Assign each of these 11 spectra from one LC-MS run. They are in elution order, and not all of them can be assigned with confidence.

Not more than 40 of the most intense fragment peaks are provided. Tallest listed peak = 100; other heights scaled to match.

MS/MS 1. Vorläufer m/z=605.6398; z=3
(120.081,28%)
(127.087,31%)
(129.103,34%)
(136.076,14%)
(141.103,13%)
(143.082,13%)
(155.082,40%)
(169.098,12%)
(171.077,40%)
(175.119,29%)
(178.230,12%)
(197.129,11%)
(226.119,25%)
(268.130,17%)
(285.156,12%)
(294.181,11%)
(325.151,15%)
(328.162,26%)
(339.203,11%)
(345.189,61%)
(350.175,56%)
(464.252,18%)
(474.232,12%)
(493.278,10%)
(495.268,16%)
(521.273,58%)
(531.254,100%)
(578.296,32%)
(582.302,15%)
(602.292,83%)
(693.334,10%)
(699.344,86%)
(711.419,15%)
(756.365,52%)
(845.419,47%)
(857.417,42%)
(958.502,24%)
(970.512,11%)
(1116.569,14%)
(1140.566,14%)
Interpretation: GPP(ox)GPVGPP(ox)GLTGPAGEP(ox)GR (0.70); none of these (0.30)
Measured neutral mass: 1813.898 Da
Identified fragments:
ion	m/z
a2	127.087
internal PA-CO	141.103
internal P(ox)G-CO	143.082
b2	155.082
internal PA	169.098
internal P(ox)G	171.077
y1	175.119
internal PV	197.129
internal GPA	226.119
b3	268.130
b4	325.151
y3-NH3	328.162
y3	345.189
y7^2	350.175
internal PP(ox)GPV	464.252
y4	474.232
a6	493.278
b6	521.273
y5	531.254
b7	578.296
y6	602.292
y7	699.344
y8	756.365
b10	845.419
y9	857.417
b11	958.502
b13	1116.569
y12	1140.566

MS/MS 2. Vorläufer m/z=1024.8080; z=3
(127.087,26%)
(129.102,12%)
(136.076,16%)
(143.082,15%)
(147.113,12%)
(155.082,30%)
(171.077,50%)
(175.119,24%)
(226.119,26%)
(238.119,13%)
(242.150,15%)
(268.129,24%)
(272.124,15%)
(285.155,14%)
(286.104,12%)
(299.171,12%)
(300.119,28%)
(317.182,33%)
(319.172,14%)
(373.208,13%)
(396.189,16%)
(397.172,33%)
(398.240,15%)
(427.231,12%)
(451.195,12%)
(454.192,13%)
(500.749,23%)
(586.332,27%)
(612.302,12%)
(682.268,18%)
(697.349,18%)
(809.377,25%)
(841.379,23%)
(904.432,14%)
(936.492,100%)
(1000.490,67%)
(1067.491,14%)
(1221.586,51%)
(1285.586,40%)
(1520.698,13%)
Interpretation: GPQGLQGQQGGAGPTGPP(ox)GEP(ox)GDP(ox)GPM(ox)GPIGSR (0.25); GPQGLQGQQGGAGPTGPP(ox)GEP(ox)GDP(ox)GP(ox)MGPIGSR (0.10); none of these (0.65)
Measured neutral mass: 3071.402 Da
Identified fragments for the leading candidate:
ion	m/z
a2	127.087
b2	155.082
y1	175.119
internal AGP	226.119
internal GPP(ox)	268.129
y6-NH3^2	285.155
internal P(ox)GD	286.104
internal QGL	299.171
internal P(ox)GE	300.119
y3	319.172
internal PP(ox)GE	397.172
internal QGLQ	427.231
y10^2	500.749
y6	586.332
y17-CH4SO^2	809.377
y17^2	841.379
y10-CH4SO	936.492
y10	1000.490
y13-CH4SO	1221.586
y13	1285.586
y16-CH4SO	1520.698

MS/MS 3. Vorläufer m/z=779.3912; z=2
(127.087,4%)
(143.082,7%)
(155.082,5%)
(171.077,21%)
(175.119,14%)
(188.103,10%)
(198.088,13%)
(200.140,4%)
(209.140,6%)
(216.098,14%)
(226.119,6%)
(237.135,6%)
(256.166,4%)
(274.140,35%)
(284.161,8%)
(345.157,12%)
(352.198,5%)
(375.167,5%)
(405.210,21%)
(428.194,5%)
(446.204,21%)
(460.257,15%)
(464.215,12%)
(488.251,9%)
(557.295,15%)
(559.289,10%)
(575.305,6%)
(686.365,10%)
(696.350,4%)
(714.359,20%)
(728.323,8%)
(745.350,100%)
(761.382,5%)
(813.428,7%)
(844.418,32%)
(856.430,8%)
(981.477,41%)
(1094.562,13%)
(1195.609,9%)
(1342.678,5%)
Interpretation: (cam)-GTFTLHVPQDTER (0.70); none of these (0.30)
Measured neutral mass: 1556.768 Da
Identified fragments:
ion	m/z
y1	175.119
a2	188.103
b2-H2O	198.088
internal HV-CO	209.140
b2	216.098
internal PQ	226.119
internal HV	237.135
b3-H2O	345.157
internal TLH	352.198
y3	405.210
b4-H2O	446.204
b4	464.215
b5-H2O	559.289
a6	686.365
b6-H2O	696.350
b6	714.359
y6-NH3	728.323
y6	745.350
b7	813.428
y7	844.418
y8	981.477
y9	1094.562
y10	1195.609
y11	1342.678

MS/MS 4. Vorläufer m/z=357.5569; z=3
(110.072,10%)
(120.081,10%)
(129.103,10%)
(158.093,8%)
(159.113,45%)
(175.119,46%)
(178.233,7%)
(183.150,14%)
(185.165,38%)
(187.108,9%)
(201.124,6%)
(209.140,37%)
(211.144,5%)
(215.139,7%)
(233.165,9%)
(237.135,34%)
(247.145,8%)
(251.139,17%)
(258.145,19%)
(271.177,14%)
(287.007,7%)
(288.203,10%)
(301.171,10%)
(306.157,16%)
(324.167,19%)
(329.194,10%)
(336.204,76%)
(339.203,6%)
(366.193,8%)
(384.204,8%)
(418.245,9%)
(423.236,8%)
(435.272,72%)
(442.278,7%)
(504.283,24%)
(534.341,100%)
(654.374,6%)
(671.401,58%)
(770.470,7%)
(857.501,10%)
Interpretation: LVSVHVFIR isolated at M+1 (0.99)
Monoisotopic mass: 1068.6444 Da | Bond coverage: 7 of 8 | Measured neutral mass: 1069.649 Da (M+1 peak)
Identified fragments:
ion	m/z
imm(H)	110.072
imm(F)	120.081
y1-NH3	158.093
internal VS-CO	159.113
y1	175.119
a2	185.165
internal VS	187.108
internal VH-CO	209.140
internal VH	237.135
internal VF	247.145
y2-NH3	271.177
y2	288.203
internal SVH-H2O	306.157
internal SVH	324.167
y5^2	336.204
internal HVF	384.204
y3-NH3	418.245
internal VSVH	423.236
y3	435.272
y4	534.341
y5-NH3	654.374
y5	671.401
y6	770.470
y7	857.501

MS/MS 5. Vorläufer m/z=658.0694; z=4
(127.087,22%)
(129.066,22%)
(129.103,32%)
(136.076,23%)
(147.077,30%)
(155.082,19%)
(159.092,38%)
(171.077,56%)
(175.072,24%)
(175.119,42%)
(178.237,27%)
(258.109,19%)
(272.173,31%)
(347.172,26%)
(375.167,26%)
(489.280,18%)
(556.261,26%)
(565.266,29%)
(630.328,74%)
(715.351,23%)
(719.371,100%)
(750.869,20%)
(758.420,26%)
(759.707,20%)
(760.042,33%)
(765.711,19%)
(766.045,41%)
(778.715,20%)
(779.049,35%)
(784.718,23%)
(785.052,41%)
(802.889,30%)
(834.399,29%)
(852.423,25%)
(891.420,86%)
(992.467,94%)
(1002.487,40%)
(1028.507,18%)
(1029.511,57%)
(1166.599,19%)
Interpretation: SSTGPGEQLRN(deam)ALWHTGDTESQVR isolated at M+2 (0.75); SSTGPGEQ(deam)LRNALWHTGDTESQVR isolated at M+2 (0.15)
Measured neutral mass: 2628.248 Da (M+2 peak)
Identified fragments for the leading candidate:
ion	m/z
internal GP-CO	127.087
a2	147.077
internal GP	155.082
imm(W)	159.092
b2	175.072
y1	175.119
b3-H2O	258.109
y4	489.280
b11-NH3^2	556.261
y10^2	565.266
y6	719.371
y20^3	765.711
y20^3 M+1	766.045
y21^3	784.718
y21^3 M+1	785.052
y7	834.399
y8	891.420
y9	992.467

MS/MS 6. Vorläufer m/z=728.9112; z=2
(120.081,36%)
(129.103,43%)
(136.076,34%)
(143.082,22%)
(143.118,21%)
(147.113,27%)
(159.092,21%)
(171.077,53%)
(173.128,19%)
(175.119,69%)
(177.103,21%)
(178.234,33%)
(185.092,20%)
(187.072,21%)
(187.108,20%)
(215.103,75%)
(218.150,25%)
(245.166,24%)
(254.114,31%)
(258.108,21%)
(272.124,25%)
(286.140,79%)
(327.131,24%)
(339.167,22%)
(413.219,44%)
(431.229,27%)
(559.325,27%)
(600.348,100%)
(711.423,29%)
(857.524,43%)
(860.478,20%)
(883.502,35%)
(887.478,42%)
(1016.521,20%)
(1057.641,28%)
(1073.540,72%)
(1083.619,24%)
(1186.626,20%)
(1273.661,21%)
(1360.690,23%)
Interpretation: no peptide assigned
Measured neutral mass: 1455.808 Da

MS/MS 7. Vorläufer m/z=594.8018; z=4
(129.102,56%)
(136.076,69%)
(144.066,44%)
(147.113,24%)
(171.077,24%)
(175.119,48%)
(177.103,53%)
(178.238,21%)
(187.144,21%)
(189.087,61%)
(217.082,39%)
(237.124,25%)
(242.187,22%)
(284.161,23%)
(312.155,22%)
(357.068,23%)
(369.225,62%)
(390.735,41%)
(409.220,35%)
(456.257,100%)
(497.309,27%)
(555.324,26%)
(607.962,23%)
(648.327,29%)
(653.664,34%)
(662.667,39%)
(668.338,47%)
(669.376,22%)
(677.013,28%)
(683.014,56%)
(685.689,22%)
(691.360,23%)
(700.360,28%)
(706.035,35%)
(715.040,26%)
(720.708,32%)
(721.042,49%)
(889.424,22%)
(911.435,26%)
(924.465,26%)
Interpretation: DTLTSRPAQGVVTTLENVSPPR plus a calcium ion in place of two protons (+37.947 Da), site not determined (0.40); none of these (0.60)
Measured neutral mass: 2375.178 Da
Identified fragments:
ion	m/z
y1	175.119
a2	189.087
b2	217.082
internal VSP	284.161
b3-H2O	312.155
y3	369.225
y4	456.257
y5	555.324
y19^3	683.014
y20^3	720.708
y20^3 M+1	721.042
b17^2	911.435

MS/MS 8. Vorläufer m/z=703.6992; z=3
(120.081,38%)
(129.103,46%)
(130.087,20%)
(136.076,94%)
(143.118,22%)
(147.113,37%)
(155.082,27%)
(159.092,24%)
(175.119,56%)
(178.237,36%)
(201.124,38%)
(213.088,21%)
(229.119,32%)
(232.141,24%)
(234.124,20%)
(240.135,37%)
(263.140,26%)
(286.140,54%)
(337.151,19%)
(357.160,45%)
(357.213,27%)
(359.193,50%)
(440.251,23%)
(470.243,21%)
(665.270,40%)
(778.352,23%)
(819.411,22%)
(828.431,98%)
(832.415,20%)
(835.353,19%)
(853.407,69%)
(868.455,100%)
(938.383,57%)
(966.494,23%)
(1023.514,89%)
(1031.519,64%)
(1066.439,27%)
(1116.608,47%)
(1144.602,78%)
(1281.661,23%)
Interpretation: unassigned
Measured neutral mass: 2108.076 Da

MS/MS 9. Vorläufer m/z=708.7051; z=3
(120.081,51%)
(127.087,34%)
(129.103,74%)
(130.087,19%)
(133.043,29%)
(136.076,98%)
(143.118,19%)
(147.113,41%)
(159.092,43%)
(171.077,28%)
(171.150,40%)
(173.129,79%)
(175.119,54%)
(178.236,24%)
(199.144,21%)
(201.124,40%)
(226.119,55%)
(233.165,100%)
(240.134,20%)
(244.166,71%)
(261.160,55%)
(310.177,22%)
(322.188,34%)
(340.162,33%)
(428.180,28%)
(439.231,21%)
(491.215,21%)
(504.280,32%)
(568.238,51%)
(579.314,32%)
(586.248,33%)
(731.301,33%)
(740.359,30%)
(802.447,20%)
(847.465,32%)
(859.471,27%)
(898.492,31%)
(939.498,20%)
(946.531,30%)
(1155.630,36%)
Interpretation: VVNN(deam)SPQPQNVVFDVQ(deam)IPK (0.40); VVN(deam)NSPQPQNVVFDVQ(deam)IPK (0.30); VVNNSPQ(deam)PQNVVFDVQ(deam)IPK (0.10); none of these (0.20)
Measured neutral mass: 2123.093 Da
Identified fragments for the leading candidate:
ion	m/z
imm(F)	120.081
y1-H2O	129.103
y1-NH3	130.087
y1	147.113
a2	171.150
b2	199.144
y2	244.166
internal PQN	340.162
internal N(deam)SPQ	428.180
internal PQNV	439.231
internal FDVQ(deam)	491.215
b7	740.359
y7	847.465
y8	946.531

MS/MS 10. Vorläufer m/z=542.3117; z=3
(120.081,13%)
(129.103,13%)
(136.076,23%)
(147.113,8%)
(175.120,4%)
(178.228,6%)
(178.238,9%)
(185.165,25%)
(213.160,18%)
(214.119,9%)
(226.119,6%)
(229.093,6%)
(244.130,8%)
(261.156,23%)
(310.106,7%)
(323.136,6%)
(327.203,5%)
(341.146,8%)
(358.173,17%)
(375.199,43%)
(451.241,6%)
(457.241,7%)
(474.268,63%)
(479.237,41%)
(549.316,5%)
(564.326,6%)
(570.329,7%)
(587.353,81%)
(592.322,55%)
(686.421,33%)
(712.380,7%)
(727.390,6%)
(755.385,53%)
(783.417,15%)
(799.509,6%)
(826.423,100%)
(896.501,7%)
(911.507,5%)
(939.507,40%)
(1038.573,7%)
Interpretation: (carb)-GLQHLYALVLVNNK (0.85); none of these (0.15)
Monoisotopic mass: 1623.9097 Da | Bond coverage: 11 of 13 | Measured neutral mass: 1623.913 Da
Identified fragments:
ion	m/z
y1-H2O	129.103
imm(Y)	136.076
y1	147.113
internal LV-CO	185.165
internal LV	213.160
b2	214.119
internal NN	229.093
y2-NH3	244.130
y2	261.156
internal LVN	327.203
y3-NH3	358.173
y3	375.199
a4	451.241
y4-NH3	457.241
y4	474.268
b4	479.237
a5	564.326
y5-NH3	570.329
y5	587.353
b5	592.322
y6	686.421
a6	727.390
b6	755.385
y7	799.509
b7	826.423
a8	911.507
b8	939.507
b9	1038.573

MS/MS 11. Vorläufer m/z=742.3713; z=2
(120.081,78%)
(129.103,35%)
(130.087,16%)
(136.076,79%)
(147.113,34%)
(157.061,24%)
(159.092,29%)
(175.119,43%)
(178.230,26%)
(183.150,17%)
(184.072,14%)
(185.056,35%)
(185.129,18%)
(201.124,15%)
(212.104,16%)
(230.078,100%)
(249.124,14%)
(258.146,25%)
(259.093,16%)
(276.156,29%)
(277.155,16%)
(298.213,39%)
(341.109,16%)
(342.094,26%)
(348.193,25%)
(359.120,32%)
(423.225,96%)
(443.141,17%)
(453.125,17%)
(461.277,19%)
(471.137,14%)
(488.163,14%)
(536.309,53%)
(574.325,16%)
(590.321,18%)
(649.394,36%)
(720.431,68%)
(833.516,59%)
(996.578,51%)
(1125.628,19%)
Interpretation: NN(deam)EEYLALIFEK (0.80); N(deam)NEEYLALIFEK (0.15)
Measured neutral mass: 1482.728 Da
Identified fragments for the leading candidate:
ion	m/z
imm(F)	120.081
y1-H2O	129.103
y1-NH3	130.087
imm(Y)	136.076
y1	147.113
internal LA	185.129
b2	230.078
y2-H2O	258.146
internal EE	259.093
y2	276.156
internal YL	277.155
internal LAL	298.213
b3-H2O	341.109
b3-NH3	342.094
internal YLA	348.193
b3	359.120
y3	423.225
internal YLAL	461.277
b4-NH3	471.137
b4	488.163
y4	536.309
y5	649.394
y6	720.431
y7	833.516
y8	996.578
y9	1125.628

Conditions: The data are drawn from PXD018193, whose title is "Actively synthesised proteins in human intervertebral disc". Taxon: Homo sapiens. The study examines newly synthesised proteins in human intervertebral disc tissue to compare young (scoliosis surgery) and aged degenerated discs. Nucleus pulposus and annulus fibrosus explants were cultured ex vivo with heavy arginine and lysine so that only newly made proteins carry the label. The sample: material: nucleus pulposus; treatment: ex vivo explant culture with heavy arginine and lysine in hypoxia (1% oxygen); time: 7 days; medium: arginine- and lysine-free alpha-MEM with 10% dialysed FBS, Arg6 and Lys4. Enzyme: trypsin. Note that the data were acquired on Orbitrap Fusion Lumos with HCD fragmentation.